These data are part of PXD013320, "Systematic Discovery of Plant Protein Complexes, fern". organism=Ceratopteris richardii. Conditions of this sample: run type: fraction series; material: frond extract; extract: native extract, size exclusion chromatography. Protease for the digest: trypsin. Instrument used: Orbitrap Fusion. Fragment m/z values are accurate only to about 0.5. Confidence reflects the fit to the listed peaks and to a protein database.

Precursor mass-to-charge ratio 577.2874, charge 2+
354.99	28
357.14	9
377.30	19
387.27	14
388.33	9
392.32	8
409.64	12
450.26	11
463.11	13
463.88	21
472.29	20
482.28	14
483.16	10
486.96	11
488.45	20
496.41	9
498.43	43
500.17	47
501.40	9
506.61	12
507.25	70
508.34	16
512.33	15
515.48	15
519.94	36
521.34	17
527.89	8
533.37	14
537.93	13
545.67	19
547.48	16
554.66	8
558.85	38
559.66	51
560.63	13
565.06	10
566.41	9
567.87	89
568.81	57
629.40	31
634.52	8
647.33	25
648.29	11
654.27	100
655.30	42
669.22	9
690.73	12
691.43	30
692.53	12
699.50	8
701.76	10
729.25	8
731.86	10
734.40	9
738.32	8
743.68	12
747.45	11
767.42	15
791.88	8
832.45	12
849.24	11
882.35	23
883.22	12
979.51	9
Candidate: GTIDIFGQM[Oxidation]R
Conf.: almost certain, 99%
Other contenders: none
Calculated mass: 1152.5597 Da
Error: +0.4 ppm
Intensity explained: 36%
Cleavages seen: 8 of 9
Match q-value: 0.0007
Neutral mass: 1152.560 Da
Stretches of unproven order: G1-T2
Identified fragments: 450.26 y3; 507.25 y4; 654.27 y5; 767.42 y6; 882.35 y7; 498.43 y8++; 387.27 b4; 500.17 b5; 647.33 b6; 832.45 b8; 979.51 b9; 482.28 b5-H2O; 508.34 y4 isotope; 648.29 b6 isotope; 655.30 y5 isotope; 883.22 y7 isotope